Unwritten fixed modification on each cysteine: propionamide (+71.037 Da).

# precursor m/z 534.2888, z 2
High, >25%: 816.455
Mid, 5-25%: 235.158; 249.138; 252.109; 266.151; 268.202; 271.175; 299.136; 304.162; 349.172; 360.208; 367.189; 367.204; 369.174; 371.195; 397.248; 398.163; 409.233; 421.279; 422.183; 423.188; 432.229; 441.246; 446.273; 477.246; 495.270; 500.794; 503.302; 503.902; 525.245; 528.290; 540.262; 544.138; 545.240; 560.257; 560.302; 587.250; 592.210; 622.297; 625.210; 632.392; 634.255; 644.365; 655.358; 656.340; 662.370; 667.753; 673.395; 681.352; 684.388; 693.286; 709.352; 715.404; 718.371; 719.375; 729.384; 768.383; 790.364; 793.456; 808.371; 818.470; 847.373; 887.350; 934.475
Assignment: NHPSVSWLK
Confidence: 95%
Runners-up: -
Mods: none
Elemental formula: C49H74N14O13
Calculated mass: 1066.5560 Da
Share of listed intensity explained: 21%
From protein: Sacsin (SACS, Q9NZJ4)
Position in protein: 772-780
Explained peaks: b2 = 252.109 | y6(2+) = 360.208 | y3 = 446.273 | b6 = 622.297 | b7-H2O = 790.364 | b7 = 808.371 | y7 = 816.455

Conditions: The specimen is from Homo sapiens. Sample conditions: material: cerebral cortex; clinical group: chronic traumatic encephalopathy; extract: sarkosyl-insoluble fraction. Proteins were cut into peptides with trypsin. Source instrument: timsTOF Pro.